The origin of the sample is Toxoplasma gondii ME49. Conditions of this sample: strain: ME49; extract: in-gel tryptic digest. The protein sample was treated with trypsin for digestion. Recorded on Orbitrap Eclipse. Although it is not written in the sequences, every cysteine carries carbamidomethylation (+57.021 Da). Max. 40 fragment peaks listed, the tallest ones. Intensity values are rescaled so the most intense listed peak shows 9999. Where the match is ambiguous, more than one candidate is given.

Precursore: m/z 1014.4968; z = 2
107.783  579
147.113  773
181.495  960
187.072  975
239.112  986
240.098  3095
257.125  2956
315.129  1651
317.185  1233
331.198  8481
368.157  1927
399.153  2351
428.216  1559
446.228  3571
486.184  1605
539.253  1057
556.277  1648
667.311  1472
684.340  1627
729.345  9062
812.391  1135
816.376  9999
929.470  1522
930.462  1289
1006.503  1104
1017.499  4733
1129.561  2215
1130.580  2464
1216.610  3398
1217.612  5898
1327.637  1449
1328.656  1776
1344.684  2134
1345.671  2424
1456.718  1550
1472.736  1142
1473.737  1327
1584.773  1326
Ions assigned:
m/z 147.11: y(1)
m/z 331.20: y(3)
m/z 446.23: y(4)
m/z 729.35: y(7)
m/z 816.38: y(8)
m/z 929.47: y(9)
m/z 1129.56: y(11)
m/z 1216.61: y(12)
m/z 1344.68: y(13)
m/z 1472.74: y(14)
m/z 428.22: b(4)
m/z 556.28: b(5)
m/z 684.34: b(6)
m/z 812.39: b(7)
m/z 1327.64: y(13)-17
m/z 539.25: b(5)-17
m/z 667.31: b(6)-17
m/z 187.07: internal GE
m/z 257.13: internal QQ
m/z 315.13: internal GEQ
m/z 399.15: internal PADD
m/z 1473.74: y(14) iso1
Rank 1: LGEQQQQSLSISPADDPSK
Probability correct: 0.99
Modifications: none; Monoisotopic mass: 2026.9807 Da; Precursor mass error: -0.8 ppm; Share of listed intensity explained: 65%; Backbone bonds with an ion: 11 of 18; Organism: Toxoplasma gondii; Observed mass: 2026.979 Da; Residues whose order the peaks leave open: L1-Q4, L9-S10, P13-D15, P17-S18